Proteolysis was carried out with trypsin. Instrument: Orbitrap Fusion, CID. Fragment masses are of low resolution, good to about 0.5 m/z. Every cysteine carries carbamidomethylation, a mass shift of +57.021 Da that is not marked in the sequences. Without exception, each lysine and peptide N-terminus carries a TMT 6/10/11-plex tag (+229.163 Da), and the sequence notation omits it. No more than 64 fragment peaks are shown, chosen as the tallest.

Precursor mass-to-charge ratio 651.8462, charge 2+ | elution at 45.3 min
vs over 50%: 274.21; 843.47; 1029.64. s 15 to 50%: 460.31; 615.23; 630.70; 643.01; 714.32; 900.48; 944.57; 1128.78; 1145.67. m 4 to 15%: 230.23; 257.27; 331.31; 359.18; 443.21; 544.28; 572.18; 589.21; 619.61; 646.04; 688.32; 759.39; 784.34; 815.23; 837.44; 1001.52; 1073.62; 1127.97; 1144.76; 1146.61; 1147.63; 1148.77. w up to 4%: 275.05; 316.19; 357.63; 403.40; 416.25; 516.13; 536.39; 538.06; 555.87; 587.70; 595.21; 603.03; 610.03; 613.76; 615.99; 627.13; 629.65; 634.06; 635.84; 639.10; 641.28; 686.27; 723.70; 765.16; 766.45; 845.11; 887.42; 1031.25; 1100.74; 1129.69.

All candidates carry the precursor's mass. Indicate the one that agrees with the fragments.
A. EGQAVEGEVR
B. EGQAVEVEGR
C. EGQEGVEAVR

The answer is A, EGQAVEGEVR. The counts of b and y ions that match are 17 for A, 13 for B and 10 for C.

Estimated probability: 99%
Interpreted peaks:
1029.64	b8
274.21	y2
843.47	b6
460.31	y4
643.01	p-H2O²⁺
714.32	b5
944.57	y9
615.23	b4
900.48	b7
359.18	b1
1001.52	a8
544.28	b3
759.39	y7
688.32	y6
589.21	y5
443.21	y4-NH3
331.31	a1
572.18	y5-NH3
416.25	b2
887.42	y8